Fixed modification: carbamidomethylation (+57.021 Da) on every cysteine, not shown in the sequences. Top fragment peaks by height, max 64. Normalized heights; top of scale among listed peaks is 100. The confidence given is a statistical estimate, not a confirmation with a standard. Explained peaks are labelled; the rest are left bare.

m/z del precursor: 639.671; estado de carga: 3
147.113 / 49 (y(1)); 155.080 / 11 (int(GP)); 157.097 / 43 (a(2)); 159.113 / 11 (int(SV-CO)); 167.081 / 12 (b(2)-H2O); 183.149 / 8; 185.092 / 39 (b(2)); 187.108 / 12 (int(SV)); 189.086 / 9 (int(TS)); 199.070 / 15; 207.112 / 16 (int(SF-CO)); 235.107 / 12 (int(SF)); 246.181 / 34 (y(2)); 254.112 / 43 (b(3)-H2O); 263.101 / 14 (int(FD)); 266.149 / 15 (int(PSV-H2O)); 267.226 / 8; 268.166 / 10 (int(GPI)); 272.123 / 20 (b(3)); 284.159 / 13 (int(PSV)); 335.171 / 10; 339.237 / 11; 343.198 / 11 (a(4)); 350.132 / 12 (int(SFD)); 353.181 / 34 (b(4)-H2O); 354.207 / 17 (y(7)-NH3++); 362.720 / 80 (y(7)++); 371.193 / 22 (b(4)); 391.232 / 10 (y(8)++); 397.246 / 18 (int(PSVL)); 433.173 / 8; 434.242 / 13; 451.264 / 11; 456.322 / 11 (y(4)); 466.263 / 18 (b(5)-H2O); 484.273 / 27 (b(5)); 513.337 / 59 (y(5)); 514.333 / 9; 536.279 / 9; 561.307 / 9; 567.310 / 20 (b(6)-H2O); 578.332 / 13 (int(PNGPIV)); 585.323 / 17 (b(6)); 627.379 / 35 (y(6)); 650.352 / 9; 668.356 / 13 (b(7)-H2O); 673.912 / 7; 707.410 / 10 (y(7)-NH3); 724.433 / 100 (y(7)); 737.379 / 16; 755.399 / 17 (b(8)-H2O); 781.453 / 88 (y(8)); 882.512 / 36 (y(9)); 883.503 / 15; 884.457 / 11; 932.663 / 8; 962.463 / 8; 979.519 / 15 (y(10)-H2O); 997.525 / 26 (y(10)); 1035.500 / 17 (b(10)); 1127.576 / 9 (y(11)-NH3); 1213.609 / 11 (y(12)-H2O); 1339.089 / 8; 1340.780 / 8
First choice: SPSVLTTSFDTGPNGPIVK
How sure: firm
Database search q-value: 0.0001
Measured neutral mass: 1915.991 Da
Order not shown by the fragments: S1-P2, T7-F9, P16-I17

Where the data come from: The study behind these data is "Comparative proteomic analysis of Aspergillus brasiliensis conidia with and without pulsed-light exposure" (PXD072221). Taxon: Aspergillus brasiliensis CBS 101740. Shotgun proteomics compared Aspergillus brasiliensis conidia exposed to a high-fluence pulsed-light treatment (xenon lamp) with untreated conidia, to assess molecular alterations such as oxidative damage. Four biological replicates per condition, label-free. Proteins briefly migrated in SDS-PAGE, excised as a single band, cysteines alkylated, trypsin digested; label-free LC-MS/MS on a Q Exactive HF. The sample: strain: CBS 101740; material: conidia; treatment: pulsed light; dose: 1.24 J/cm2. Enzyme: trypsin. Instrument: Q Exactive HF.